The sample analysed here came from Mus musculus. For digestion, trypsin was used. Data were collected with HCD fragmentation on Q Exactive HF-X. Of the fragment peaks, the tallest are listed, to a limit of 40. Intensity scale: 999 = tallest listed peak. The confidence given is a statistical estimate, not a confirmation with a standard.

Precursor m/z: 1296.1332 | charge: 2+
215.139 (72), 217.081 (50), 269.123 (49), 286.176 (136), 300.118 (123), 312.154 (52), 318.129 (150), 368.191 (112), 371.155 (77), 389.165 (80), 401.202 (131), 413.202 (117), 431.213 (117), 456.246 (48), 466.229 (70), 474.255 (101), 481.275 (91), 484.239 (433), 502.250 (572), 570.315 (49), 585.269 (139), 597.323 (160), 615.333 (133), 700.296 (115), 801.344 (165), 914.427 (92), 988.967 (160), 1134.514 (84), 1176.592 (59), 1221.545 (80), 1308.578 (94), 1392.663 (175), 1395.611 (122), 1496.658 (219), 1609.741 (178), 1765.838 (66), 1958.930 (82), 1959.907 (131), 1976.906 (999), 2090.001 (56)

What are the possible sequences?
{"TDTIAIPNGVITSSSGYITN[Deamidated]GYMSK": 0.99}

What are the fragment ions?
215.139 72 int TI
217.081 50 b2
269.123 49 int PNG
286.176 136 int TIA
300.118 123 b3-H2O
312.154 52 ?
318.129 150 b3
368.191 112 int PNGV
371.155 77 ?
389.165 80 ?
401.202 131 int DTIA
413.202 117 b4-H2O
431.213 117 b4
456.246 48 ?
466.229 70 ?
474.255 101 a5
481.275 91 int PNGVI
484.239 433 b5-H2O
502.250 572 b5
570.315 49 ?
585.269 139 y5
597.323 160 b6-H2O
615.333 133 b6
700.296 115 y6
801.344 165 y7
914.427 92 y8
988.967 160 y19^2
1134.514 84 y10
1176.592 59 ?
1221.545 80 y11
1308.578 94 y12
1392.663 175 ?
1395.611 122 y13
1496.658 219 y14
1609.741 178 y15
1765.838 66 y17
1958.930 82 ?
1959.907 131 y19-NH3
1976.906 999 ?
2090.001 56 y20

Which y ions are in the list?
y5, y6, y7, y8, y10, y11, y12, y13, y14, y15, y17, y19 and y20.

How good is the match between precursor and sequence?
The m/z calculates to 1296.1309, so the error is +1.8 ppm.

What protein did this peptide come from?
FMR1-interacting protein NUFIP2 (Nufip2, Q5F2E7), residues 182 to 206.

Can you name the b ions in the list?
b2, b3, b4, b5 and b6.